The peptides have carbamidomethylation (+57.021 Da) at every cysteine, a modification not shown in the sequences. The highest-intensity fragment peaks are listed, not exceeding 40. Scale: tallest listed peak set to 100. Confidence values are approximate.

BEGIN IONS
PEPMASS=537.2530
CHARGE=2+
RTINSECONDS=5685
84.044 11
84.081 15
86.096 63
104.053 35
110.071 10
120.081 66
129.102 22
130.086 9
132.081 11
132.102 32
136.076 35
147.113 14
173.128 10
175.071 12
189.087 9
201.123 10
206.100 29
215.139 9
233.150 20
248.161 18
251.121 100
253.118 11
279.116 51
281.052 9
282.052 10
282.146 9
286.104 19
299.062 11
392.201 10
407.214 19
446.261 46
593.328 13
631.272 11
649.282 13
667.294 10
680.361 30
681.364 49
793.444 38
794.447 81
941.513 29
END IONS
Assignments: y1 +L (132.10), y2 +T (233.15), y4 +SS (407.21), b6 (667.29), y2-H2O (215.14), b3-H2O (286.10), b6-H2O (649.28), a2 (175.07), imm. L/I (86.10), imm. Y (136.08)
Best candidate: DSTYSLSSTL
Posterior probability: 0.80
Lower-ranked matches: nothing close

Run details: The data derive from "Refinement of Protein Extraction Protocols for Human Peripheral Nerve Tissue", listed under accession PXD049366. Species of origin: Homo sapiens. The proteins had been digested by trypsin. Mass spectrometer Orbitrap Eclipse, fragmentation HCD.